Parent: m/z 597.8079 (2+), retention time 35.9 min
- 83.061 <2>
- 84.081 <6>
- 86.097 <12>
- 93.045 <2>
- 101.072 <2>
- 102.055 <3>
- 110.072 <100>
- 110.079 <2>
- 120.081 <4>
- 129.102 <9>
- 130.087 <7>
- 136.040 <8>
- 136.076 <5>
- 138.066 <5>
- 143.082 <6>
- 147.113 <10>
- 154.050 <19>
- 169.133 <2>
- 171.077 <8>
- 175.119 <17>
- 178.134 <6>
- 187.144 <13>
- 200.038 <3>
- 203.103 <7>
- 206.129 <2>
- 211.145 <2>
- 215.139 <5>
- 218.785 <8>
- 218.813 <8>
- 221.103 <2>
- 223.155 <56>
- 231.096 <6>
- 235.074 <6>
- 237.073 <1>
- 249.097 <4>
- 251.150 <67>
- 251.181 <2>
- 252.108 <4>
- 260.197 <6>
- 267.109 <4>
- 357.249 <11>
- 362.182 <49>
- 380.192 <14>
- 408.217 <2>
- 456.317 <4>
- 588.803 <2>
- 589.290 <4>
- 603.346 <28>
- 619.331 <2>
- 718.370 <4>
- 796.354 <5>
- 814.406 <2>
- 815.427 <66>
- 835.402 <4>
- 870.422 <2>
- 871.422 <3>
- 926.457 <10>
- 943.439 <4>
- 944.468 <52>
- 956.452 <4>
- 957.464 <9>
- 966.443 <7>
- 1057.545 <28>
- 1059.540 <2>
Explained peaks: 175.119 = y_1, 603.346 = y_5, 718.370 = y_6, 815.427 = y_7, 408.217 = y_7(2+), 944.468 = y_8, 1057.545 = y_9, 251.150 = b_2, 380.192 = b_3, 926.457 = y_8-18, 362.182 = b_3-18, 223.155 = a_2, 588.803 = precursor-18(2+), 589.290 = precursor-17(2+), 86.097 = imm L/I, 102.055 = imm E, 110.072 = imm H
Potential peptides:
1. HLEPDTVVER: almost certain, 99%
PTMs: none; Theoretical neutral mass: 1193.6041 Da; Bond coverage: 6 of 9; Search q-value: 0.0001; Source protein: Paramyosin, short form (Prm, P35416); Residues: 116-125; Organism: Drosophila melanogaster; Observed mass: 1193.601 Da; Order not shown by the fragments: T6-E9

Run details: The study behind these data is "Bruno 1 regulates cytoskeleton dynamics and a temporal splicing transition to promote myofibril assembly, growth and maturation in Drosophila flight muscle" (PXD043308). The sample was taken from Drosophila melanogaster. The protease used was trypsin. Mass spectrometer: Q Exactive HF. Fragmentation method: HCD.